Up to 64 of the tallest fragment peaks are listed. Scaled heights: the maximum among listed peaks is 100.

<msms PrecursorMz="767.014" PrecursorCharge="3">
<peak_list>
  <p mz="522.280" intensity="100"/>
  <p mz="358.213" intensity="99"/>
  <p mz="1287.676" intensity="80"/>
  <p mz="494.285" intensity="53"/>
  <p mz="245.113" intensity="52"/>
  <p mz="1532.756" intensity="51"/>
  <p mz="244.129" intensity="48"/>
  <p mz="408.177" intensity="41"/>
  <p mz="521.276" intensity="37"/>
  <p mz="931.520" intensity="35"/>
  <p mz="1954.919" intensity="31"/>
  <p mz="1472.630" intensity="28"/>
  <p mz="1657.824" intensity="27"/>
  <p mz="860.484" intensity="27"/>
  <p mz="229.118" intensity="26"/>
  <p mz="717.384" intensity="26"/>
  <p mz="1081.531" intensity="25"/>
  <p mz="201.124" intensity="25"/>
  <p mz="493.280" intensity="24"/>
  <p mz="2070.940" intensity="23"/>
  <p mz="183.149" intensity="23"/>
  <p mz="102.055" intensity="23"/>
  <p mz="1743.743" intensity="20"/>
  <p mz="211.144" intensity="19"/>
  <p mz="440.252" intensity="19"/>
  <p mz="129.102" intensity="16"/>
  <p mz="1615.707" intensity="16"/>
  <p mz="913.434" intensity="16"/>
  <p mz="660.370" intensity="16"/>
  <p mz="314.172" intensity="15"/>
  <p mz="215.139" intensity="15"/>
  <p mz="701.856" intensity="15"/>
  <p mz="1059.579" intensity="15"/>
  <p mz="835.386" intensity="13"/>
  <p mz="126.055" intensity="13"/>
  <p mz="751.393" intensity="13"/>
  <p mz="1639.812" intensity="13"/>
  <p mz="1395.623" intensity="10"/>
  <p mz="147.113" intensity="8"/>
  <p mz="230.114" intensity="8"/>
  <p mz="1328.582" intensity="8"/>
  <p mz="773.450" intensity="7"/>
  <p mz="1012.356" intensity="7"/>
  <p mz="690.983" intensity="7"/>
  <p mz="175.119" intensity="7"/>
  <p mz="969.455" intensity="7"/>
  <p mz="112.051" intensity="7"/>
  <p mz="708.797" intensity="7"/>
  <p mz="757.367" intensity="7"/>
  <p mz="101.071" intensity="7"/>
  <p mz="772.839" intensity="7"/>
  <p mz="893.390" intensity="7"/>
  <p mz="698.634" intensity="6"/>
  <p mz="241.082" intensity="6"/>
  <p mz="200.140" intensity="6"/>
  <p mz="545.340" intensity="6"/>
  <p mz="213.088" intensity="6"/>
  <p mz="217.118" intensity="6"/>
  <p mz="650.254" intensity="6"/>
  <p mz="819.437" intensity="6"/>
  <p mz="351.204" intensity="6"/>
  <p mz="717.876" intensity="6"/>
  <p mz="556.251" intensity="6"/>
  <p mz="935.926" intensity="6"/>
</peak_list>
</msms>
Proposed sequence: IDSNNSS(+79.97)VDPMQASLDEIRK
Confidence: toss-up, 40%
Not ruled out: IDSNNS(+79.97)SVDPMQASLDEIRK, long shot, 30%; IDS(+79.97)NNSSVDPMQASLDEIRK, long shot, 25%
The fragments leave the site open.
Observed mass: 2298.020 Da
Identified fragments under the best match: immonium Q at 101.07; immonium E at 102.06; y1-H2O at 129.10; y1 at 147.11; y3-NH3(2+) at 200.14; a2 at 201.12; b2 at 229.12; y4 at 545.34; y5 at 660.37; y12(2+) at 701.86; y13(2+) at 751.39; y6 at 773.45; y7 at 860.48; y8 at 931.52; b9 at 1012.36; y9 at 1059.58; y11 at 1287.68; y15-H3PO4 at 1657.82; y18 at 2070.94

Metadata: Biological source: Exaiptasia diaphana. Sample details: material: whole anemones; extract: TiO2 phosphopeptide enrichment after high pH fractionation. Peptides were produced with trypsin as the protease. The software merged each recognised isotope cluster into one peak at charge 1.